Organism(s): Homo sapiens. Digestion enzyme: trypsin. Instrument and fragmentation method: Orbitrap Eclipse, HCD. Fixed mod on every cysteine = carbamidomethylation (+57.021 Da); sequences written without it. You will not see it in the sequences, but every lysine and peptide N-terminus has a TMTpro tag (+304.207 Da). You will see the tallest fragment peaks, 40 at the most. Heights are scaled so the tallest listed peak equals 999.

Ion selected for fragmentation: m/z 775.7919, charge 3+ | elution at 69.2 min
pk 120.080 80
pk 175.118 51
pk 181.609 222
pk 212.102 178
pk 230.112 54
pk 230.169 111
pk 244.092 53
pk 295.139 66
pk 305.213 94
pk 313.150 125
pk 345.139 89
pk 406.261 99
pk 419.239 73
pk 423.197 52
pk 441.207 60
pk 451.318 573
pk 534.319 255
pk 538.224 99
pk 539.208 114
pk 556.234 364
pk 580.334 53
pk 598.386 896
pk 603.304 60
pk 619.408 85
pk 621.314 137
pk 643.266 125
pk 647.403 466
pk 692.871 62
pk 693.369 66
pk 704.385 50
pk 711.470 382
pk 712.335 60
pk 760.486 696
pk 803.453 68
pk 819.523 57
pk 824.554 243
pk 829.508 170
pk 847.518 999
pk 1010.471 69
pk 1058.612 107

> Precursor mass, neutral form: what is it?
A neutral mass of 2324.354 Da follows from (m/z − 1.00728) × 3.

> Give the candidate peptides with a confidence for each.
TQILSPNTQDVLIFK [0.99]

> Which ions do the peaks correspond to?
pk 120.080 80 [Imm-F]
pk 175.118 51 [unassigned]
pk 181.609 222 [unassigned]
pk 212.102 178 [int(PN)]
pk 230.112 54 [int(TQ)]
pk 230.169 111 [unassigned]
pk 244.092 53 [int(QD)]
pk 295.139 66 [int(PNT-H2O)]
pk 305.213 94 [intact tag]
pk 313.150 125 [int(PNT)]
pk 345.139 89 [int(TQD)]
pk 406.261 99 [b1]
pk 419.239 73 [unassigned]
pk 423.197 52 [unassigned]
pk 441.207 60 [int(PNTQ)]
pk 451.318 573 [y1]
pk 534.319 255 [b2]
pk 538.224 99 [unassigned]
pk 539.208 114 [unassigned]
pk 556.234 364 [int(PNTQD)]
pk 580.334 53 [unassigned]
pk 598.386 896 [y2]
pk 603.304 60 [unassigned]
pk 619.408 85 [a3]
pk 621.314 137 [unassigned]
pk 643.266 125 [unassigned]
pk 647.403 466 [b3]
pk 692.871 62 [unassigned]
pk 693.369 66 [unassigned]
pk 704.385 50 [unassigned]
pk 711.470 382 [y3]
pk 712.335 60 [unassigned]
pk 760.486 696 [b4]
pk 803.453 68 [unassigned]
pk 819.523 57 [a5]
pk 824.554 243 [y4]
pk 829.508 170 [b5-H2O]
pk 847.518 999 [b5]
pk 1010.471 69 [unassigned]
pk 1058.612 107 [b7]